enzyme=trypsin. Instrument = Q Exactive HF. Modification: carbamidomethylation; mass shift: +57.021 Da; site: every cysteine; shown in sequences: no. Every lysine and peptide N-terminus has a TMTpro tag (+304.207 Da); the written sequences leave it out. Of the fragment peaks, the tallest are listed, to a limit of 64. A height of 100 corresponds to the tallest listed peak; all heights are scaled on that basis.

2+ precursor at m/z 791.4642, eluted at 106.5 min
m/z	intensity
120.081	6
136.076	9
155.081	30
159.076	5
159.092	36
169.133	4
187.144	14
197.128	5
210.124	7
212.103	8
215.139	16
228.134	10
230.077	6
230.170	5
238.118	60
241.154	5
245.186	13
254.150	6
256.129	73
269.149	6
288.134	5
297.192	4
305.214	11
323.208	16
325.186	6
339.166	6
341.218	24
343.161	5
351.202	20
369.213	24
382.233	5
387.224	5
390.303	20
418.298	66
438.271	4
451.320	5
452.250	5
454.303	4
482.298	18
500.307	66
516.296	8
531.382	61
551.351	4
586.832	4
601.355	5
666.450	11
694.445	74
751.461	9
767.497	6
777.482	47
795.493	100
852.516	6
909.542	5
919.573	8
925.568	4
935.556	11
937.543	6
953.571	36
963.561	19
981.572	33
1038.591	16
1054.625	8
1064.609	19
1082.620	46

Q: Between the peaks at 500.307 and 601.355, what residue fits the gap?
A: Here the gap is 101.048, a match for threonine (T) with its residue mass of 101.048.

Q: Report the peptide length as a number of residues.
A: It has 11 residues.

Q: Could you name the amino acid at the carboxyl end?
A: Leucine or isoleucine, i.e. L/I.

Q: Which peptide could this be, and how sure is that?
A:
1) ILYTWTPGTLL [confident]

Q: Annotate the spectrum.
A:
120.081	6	none
136.076	9	imm. Y
155.081	30	int(PG)
159.076	5	int(GT)
159.092	36	imm. W
169.133	4	none
187.144	14	int(TL-CO)
197.128	5	int(TL-H2O)
210.124	7	none
212.103	8	none
215.139	16	int(TL)
228.134	10	none
230.077	6	none
230.170	5	none
238.118	60	int(TPG-H2O)
241.154	5	none
245.186	13	y2
254.150	6	none
256.129	73	int(TPG)
269.149	6	none
288.134	5	int(TW)
297.192	4	none
305.214	11	intact tag
323.208	16	none
325.186	6	none
339.166	6	none
341.218	24	none
343.161	5	none
351.202	20	none
369.213	24	int(PGTL)
382.233	5	none
387.224	5	none
390.303	20	a1
418.298	66	b1
438.271	4	none
451.320	5	none
452.250	5	none
454.303	4	none
482.298	18	y5-H2O
500.307	66	y5
516.296	8	none
531.382	61	b2
551.351	4	none
586.832	4	none
601.355	5	y6
666.450	11	a3
694.445	74	b3
751.461	9	none
767.497	6	a4
777.482	47	b4-H2O
795.493	100	b4
852.516	6	none
909.542	5	none
919.573	8	none
925.568	4	none
935.556	11	none
937.543	6	none
953.571	36	a5
963.561	19	b5-H2O
981.572	33	b5
1038.591	16	none
1054.625	8	a6
1064.609	19	b6-H2O
1082.620	46	b6

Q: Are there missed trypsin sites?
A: There are none.

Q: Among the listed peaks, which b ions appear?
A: b1, b2, b3, b4, b5 and b6.

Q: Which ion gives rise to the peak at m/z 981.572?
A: m/z 981.572: b5, the first 5 residues (ILYTW), charge 1+.

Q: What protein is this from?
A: Synaptojanin-1 (Synj1, Q62910), residues 837 to 847.